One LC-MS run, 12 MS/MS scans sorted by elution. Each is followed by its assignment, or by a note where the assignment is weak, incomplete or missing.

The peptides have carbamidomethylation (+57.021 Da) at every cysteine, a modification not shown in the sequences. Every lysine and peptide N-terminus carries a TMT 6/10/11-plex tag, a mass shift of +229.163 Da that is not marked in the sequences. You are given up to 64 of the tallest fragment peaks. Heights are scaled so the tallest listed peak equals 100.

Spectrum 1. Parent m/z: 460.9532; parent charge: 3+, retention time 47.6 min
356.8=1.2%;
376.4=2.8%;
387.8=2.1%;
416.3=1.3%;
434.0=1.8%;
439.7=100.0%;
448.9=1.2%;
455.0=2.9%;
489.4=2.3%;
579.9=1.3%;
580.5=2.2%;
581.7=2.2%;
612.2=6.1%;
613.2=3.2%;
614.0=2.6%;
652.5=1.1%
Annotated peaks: 376.4: y1 +K; 489.4: y2 +L
Ranked matches:
#1 VRPM(ox)YLK 0.90
Intensity explained: 4%
Organism: Homo sapiens
Stretches of unproven order: V1-Y5

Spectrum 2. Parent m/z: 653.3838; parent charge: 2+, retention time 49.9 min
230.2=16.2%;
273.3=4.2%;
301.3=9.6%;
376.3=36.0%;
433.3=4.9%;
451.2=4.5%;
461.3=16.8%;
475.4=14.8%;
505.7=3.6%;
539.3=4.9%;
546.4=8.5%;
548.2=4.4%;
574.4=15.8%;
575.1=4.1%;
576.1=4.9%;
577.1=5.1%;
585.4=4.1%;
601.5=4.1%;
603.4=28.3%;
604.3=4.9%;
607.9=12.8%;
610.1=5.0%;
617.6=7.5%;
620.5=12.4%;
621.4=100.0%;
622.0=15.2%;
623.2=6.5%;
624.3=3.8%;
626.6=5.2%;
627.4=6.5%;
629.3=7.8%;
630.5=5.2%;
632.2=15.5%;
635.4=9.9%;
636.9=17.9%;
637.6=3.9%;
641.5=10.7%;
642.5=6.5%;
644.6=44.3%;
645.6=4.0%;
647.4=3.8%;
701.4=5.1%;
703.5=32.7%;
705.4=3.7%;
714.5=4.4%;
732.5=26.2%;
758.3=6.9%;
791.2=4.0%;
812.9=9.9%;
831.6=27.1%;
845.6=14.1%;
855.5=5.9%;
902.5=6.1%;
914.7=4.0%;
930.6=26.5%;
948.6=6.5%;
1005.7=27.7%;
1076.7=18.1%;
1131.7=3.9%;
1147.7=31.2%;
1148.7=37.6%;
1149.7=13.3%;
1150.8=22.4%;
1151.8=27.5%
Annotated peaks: 376.3: y1 +K; 475.4: y2 +V; 603.4: y3 +Q; 732.5: y4 +E; 845.6: y5 +I; 1005.7: y6 +C; 301.3: b1 +A; 461.3: b2 +C; 574.4: b3 +I; 703.5: b4 +E; 831.6: b5 +Q; 930.6: b6 +V; 585.4: y3-H2O; 714.5: y4-H2O; 273.3: a1; 433.3: a2; 546.4: a3; 902.5: a6; 644.6: parent-H2O++; 604.3: y3 13C
Ranked matches:
#1 ACIEQVK 0.99
Intensity explained: 41%
Organism: Homo sapiens
Stretches of unproven order: none

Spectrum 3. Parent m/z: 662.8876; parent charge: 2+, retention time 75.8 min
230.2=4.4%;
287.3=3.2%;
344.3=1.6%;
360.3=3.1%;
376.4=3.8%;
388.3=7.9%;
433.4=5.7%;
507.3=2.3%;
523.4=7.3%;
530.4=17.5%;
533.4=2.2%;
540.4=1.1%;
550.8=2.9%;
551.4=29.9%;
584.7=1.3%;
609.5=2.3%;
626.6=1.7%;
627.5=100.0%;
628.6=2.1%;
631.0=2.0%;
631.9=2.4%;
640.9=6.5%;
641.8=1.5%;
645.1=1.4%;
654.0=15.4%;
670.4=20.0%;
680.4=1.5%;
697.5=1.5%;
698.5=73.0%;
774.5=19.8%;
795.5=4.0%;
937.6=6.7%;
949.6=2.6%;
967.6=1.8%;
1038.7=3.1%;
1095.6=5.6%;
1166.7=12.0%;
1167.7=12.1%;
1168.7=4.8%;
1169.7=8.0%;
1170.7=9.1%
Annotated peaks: 376.4: y1 +K; 433.4: y2 +G; 530.4: y3 +P; 627.5: y4 +P; 774.5: y5 +F; 937.6: y6 +Y; 1038.7: y7 +T; 287.3: b1 +G; 388.3: b2 +T; 551.4: b3 +Y; 698.5: b4 +F; 795.5: b5 +P; 949.6: b7 +PG; 609.5: y4-H2O; 533.4: b3-H2O; 680.4: b4-H2O; 360.3: a2; 523.4: a3; 670.4: a4; 654.0: parent-H2O++; 628.6: y4 13C
Ranked matches:
#1 GTYFPPGK 0.99
Intensity explained: 80%
Organism: Homo sapiens
Stretches of unproven order: none

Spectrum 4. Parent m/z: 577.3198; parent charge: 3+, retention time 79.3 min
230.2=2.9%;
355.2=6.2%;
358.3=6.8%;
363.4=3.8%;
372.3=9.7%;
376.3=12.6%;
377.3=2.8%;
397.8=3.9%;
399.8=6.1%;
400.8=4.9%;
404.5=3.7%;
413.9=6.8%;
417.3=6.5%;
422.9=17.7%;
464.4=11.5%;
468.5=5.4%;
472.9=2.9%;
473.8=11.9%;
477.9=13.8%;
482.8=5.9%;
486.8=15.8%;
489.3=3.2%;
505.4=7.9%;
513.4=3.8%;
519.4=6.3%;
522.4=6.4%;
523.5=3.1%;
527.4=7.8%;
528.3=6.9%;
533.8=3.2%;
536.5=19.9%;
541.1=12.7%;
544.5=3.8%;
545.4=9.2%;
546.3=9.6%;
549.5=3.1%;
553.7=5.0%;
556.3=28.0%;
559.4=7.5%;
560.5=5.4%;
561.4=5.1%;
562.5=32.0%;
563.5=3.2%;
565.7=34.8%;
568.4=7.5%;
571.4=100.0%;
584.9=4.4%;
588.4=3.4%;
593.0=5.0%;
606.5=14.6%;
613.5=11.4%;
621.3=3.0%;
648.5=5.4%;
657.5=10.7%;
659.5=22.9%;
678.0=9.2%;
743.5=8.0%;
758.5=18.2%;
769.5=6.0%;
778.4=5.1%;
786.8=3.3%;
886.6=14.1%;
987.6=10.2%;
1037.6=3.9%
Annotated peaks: 417.3: y3 +LER; 546.3: y4 +E; 659.5: y5 +I; 758.5: y6 +V; 886.6: y7 +Q; 987.6: y8 +T; 562.5: y9++ +H; 372.3: b2 +AA; 519.4: b3 +F; 743.5: b5 +SH; 422.9: b6++ +T; 486.8: b7++ +Q; 536.5: b8++ +V; 593.0: b9++ +I; 657.5: b10++ +E; 588.4: b4-H2O; 477.9: b7-H2O++; 606.5: b4 or y10++; 571.4: parent-H2O+++
Ranked matches:
#1 AAFSHTQVIELER 0.99
Intensity explained: 52%
Organism: Homo sapiens
Stretches of unproven order: A1-A2, L11-R13

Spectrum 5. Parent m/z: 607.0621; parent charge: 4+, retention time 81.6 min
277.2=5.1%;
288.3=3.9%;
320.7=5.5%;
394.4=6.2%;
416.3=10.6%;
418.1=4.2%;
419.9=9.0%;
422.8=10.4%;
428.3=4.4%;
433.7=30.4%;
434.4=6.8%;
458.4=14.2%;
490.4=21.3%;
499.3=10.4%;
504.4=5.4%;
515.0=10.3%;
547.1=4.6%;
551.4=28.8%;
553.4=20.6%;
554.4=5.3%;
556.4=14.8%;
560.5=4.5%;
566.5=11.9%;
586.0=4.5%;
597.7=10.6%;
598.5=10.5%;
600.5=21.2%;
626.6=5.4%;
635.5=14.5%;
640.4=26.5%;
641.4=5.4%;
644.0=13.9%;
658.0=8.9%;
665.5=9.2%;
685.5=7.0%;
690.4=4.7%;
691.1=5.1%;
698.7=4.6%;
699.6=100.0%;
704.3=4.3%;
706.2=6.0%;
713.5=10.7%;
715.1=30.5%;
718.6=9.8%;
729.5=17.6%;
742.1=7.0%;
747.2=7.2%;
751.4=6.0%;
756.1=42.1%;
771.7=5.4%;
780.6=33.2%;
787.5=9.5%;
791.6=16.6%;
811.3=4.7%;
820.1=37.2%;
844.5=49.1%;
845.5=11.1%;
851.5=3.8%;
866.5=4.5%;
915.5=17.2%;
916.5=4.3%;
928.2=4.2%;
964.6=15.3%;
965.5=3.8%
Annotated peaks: 288.3: y2 +IR; 416.3: y3 +Q; 553.4: y4 +H; 277.2: y4++; 640.4: y5 +S; 320.7: y5++; 787.5: y6 +F; 394.4: y6++; 844.5: y7 +G; 422.8: y7++; 915.5: y8 +A; 458.4: y8++; 515.0: y9++ +L; 658.0: y12++ +TGQ; 715.1: y13++ +N; 780.6: y14++ +M; 566.5: y15+++ +H; 600.5: b3 +QLE; 729.5: b4 +E; 866.5: b5 +H; 433.7: b5++; 499.3: b6++ +M; 556.4: b7++ +N; 635.5: b9++ +TG; 699.6: b10++ +Q; 756.1: b11++ +L; 791.6: b12++ +A; 820.1: b13++ +G; 713.5: b17+++; 554.4: y4 13C; 641.4: y5 13C; 845.5: y7 13C; 916.5: y8 13C
Ranked matches:
#1 QLEEHMNTGQLAGFSHQIR 0.99
Intensity explained: 72%
Organism: Homo sapiens
Stretches of unproven order: Q1-E3, T8-G9, I18-R19

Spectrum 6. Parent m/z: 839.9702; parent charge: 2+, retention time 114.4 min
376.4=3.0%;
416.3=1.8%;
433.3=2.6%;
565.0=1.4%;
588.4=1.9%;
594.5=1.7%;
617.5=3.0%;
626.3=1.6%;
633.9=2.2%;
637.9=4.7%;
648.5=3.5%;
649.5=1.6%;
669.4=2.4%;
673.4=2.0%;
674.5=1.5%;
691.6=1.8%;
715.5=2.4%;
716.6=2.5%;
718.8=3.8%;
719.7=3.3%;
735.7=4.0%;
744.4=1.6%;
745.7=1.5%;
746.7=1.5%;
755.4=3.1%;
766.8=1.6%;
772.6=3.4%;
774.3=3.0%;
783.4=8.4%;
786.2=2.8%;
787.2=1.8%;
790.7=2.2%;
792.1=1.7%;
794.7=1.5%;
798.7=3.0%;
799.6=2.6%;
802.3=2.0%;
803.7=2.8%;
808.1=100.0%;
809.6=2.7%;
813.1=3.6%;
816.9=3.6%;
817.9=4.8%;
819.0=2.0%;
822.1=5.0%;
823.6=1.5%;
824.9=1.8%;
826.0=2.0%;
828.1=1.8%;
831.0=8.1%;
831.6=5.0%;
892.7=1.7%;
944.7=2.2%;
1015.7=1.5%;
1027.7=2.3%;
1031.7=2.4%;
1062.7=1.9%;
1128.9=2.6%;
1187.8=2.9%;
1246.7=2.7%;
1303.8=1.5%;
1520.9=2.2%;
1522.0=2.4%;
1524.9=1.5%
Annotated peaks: 376.4: y1 +K; 433.3: y2 +G; 617.5: y4 +AL; 944.7: y7 +TPE; 735.7: b4; 1246.7: b9; 1187.8: y9-NH3; 831.0: parent-H2O++
Ranked matches:
#1 MNLM(ox)TPEALGK 0.75
#2 M(ox)NLMTPEALGK 0.15
Organism: Homo sapiens

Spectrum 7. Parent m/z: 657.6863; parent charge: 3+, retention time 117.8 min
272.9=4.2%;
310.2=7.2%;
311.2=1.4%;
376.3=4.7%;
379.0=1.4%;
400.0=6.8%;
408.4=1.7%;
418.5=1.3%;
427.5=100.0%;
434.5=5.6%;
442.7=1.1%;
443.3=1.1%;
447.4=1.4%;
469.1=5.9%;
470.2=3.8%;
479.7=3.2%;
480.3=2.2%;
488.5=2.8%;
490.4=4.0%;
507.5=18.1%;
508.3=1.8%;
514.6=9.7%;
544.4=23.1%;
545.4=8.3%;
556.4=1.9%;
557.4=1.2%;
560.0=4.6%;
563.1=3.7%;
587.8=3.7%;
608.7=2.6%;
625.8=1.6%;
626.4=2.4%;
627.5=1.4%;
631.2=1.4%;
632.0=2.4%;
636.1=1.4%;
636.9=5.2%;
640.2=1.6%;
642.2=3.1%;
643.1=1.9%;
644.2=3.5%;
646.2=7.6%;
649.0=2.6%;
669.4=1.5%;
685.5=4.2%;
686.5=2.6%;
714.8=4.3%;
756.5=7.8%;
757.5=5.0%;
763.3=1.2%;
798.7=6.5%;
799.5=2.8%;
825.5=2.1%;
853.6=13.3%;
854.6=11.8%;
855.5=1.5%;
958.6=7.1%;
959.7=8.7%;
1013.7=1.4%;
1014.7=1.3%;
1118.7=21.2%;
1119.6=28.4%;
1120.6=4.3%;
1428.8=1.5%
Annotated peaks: 376.3: y1 +K; 544.4: y3 +PA; 272.9: y3++; 756.5: y5 +PD; 853.6: y6 +P; 427.5: y6++; 1013.7: y7 +C; 507.5: y7++; 443.3: b2 +NV; 556.4: b3 +I; 685.5: b4 +E; 958.6: b6 +LC; 1118.7: b7 +C; 560.0: b7++; 545.4: y3 13C
Ranked matches:
#1 NVIELCCPPDPAK 0.99
Intensity explained: 53%
Organism: Homo sapiens
Stretches of unproven order: N1-V2, L5-C6, P9-D10, P11-A12

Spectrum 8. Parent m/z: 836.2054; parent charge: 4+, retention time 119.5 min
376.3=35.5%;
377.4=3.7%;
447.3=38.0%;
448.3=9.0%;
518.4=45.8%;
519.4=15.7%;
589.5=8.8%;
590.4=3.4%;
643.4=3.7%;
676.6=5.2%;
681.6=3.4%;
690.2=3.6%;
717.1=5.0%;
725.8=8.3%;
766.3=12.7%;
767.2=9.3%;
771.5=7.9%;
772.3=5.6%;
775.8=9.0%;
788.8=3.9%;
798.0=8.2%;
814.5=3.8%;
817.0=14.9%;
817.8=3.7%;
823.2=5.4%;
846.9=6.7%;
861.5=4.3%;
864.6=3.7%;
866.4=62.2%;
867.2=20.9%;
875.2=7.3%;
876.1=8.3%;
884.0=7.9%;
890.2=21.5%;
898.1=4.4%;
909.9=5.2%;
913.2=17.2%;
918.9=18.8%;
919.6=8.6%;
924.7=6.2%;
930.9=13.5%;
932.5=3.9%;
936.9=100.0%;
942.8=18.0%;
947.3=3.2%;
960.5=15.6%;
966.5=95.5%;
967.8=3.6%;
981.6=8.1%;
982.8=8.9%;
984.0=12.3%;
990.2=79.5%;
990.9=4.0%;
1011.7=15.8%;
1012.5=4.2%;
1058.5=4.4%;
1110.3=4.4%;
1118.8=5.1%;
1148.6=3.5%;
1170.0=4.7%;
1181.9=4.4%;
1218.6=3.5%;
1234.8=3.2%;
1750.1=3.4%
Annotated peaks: 376.3: y1 +K; 447.3: y2 +A; 518.4: y3 +A; 589.5: y4 +A; 676.6: y5 +S; 1234.8: y10; 846.9: y15++; 947.3: y17++ +VT; 643.4: b5; 771.5: b6 +Q; 981.6: b8 +PL; 725.8: b13++; 875.2: b16++ +VTV; 918.9: b17++ +S; 982.8: b18++ +Q; 1118.8: b21++ +GSQ; 866.4: b16-H2O++; 377.4: y1 13C; 448.3: y2 13C; 519.4: y3 13C; 590.4: y4 13C
Ranked matches:
#1 GTGVVQPLPAAQTVTVSQGSQTEAESAAAK 0.90
Intensity explained: 34%
Organism: Homo sapiens
Stretches of unproven order: G1-V5, P7-L8, P9-T13, V14-T15, G19-S20, T22-E25

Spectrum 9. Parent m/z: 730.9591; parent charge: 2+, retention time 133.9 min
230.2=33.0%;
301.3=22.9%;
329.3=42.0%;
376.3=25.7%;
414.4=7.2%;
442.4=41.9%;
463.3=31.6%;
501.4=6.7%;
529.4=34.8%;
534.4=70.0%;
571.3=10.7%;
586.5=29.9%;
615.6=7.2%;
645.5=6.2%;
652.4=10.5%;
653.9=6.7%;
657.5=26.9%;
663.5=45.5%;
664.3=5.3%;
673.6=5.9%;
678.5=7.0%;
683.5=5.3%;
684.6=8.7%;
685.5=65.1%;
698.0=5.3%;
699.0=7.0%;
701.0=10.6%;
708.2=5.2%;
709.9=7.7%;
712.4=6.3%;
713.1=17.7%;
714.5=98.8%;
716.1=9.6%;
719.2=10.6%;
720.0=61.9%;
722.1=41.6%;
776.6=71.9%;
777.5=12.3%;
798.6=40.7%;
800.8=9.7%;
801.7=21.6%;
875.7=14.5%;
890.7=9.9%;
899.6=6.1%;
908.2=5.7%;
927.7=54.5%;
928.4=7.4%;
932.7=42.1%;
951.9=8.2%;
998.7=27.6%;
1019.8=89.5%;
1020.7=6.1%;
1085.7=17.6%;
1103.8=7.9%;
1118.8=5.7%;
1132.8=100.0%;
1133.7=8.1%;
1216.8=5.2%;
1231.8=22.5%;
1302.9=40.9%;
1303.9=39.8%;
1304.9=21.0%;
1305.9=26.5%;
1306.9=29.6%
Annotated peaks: 376.3: y1 +K; 463.3: y2 +S; 534.4: y3 +A; 663.5: y4 +E; 776.6: y5 +L; 875.7: y6 +V; 932.7: y7 +G; 1019.8: y8 +S; 1132.8: y9 +L; 329.3: b1 +V; 442.4: b2 +L; 529.4: b3 +S; 586.5: b4 +G; 685.5: b5 +V; 798.6: b6 +L; 927.7: b7 +E; 998.7: b8 +A; 1085.7: b9 +S; 645.5: y4-H2O; 301.3: a1; 414.4: a2; 501.4: a3; 657.5: a5; 899.6: a7; 722.1: parent-H2O++; 664.3: y4 13C; 777.5: y5 13C; 1020.7: y8 13C; 1133.7: y9 13C
Ranked matches:
#1 VLSGVLEASK 0.99
Intensity explained: 62%
Organism: Homo sapiens
Stretches of unproven order: none

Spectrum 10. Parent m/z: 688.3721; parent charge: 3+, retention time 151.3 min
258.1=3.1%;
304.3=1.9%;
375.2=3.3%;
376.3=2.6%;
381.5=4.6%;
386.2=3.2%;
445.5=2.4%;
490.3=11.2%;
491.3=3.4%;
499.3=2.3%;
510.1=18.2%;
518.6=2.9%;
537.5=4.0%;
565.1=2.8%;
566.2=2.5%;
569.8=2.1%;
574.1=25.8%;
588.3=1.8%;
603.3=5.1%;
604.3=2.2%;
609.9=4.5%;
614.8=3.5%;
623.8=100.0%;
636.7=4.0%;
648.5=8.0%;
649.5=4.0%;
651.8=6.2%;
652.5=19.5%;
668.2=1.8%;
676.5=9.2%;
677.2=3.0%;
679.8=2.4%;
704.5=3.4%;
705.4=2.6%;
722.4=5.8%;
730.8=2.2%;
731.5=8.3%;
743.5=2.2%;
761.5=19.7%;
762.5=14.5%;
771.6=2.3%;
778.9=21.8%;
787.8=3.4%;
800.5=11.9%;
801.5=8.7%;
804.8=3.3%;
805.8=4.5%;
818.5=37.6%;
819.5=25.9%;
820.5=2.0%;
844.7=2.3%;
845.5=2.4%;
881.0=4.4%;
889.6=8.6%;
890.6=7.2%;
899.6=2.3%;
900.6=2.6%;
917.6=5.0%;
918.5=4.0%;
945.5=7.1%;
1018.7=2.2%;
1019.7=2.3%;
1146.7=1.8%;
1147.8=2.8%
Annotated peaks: 304.3: y2 +ER; 375.2: y3 +A; 490.3: y4 +D; 603.3: y5 +L; 704.5: y6 +T; 818.5: y8 +GG; 917.6: y9 +V; 648.5: b4; 889.6: b6 +LQ; 1018.7: b7 +E; 510.1: b7++; 1146.7: b8 +Q; 574.1: b8++; 623.8: b9++ +V; 761.5: b5 or y7; 778.9: b13-H2O++ or b13-NH3++; 800.5: y15++ or y8-H2O; 491.3: y4 13C; 604.3: y5 13C; 649.5: b4 13C
Ranked matches:
#1 AYALLQEQVGGTLDAER 0.99
Intensity explained: 58%
Stretches of unproven order: A1-L4, L5-Q6, E16-R17

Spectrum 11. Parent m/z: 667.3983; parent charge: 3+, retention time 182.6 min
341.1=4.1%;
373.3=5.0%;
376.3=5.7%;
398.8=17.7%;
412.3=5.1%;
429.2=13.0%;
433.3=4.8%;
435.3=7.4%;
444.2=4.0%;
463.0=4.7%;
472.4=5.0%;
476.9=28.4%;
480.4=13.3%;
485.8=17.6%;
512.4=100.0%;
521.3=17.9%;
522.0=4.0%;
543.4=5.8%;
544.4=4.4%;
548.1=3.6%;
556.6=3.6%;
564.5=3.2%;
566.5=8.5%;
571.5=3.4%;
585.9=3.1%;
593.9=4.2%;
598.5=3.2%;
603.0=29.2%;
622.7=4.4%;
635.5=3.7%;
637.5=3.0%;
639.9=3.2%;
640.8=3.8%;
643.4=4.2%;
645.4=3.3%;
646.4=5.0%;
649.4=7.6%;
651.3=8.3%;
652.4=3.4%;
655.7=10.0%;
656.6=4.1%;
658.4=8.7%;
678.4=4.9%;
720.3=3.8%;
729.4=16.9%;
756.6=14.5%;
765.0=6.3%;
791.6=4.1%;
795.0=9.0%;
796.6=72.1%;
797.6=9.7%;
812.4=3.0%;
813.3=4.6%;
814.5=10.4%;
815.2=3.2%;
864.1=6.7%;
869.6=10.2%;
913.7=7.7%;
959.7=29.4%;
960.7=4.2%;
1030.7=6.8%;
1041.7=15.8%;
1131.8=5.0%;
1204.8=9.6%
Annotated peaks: 373.3: y3 +VVR; 472.4: y4 +V; 571.5: y5 +V; 796.6: y7 +PQ; 398.8: y7++; 959.7: y8 +Y; 480.4: y8++; 1030.7: y9 +A; 1131.8: y10 +T; 566.5: y10++; 643.4: b4; 756.6: b5 +L; 869.6: b6 +I; 485.8: b7++ +T; 1041.7: b8 +A; 521.3: b8++; 1204.8: b9 +Y; 603.0: b9++; 651.3: b10++ +P; 765.0: b12++ +QV; 814.5: b13++ +V; 864.1: b14++ +V; 913.7: b15++ +V; 512.4: b8-H2O++; 593.9: b9-H2O++; 797.6: y7 13C; 960.7: y8 13C
Ranked matches:
#1 INGELITAYPQVVVVR 0.99
Intensity explained: 67%
Organism: Homo sapiens
Stretches of unproven order: I1-E4

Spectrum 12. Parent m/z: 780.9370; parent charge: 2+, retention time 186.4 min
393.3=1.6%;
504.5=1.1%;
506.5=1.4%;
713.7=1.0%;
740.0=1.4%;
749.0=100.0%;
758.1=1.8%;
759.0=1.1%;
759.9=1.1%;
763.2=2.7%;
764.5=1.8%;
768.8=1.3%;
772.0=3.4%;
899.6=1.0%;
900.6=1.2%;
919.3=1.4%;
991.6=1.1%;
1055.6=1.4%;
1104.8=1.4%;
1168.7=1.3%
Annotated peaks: 772.0: parent-H2O++
Ranked matches:
#1 YIFTM(ox)LSTLAR 0.60

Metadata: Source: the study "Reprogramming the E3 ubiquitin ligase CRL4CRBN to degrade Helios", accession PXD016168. Organism(s): Homo sapiens. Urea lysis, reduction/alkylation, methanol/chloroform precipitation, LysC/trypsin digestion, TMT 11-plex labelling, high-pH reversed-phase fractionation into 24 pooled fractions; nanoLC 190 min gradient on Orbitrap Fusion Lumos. Digestion enzyme: trypsin. The spectra come from Orbitrap Fusion Lumos, and fragmentation was by CID. Fragments were measured at unit resolution, so match them within 0.5 m/z.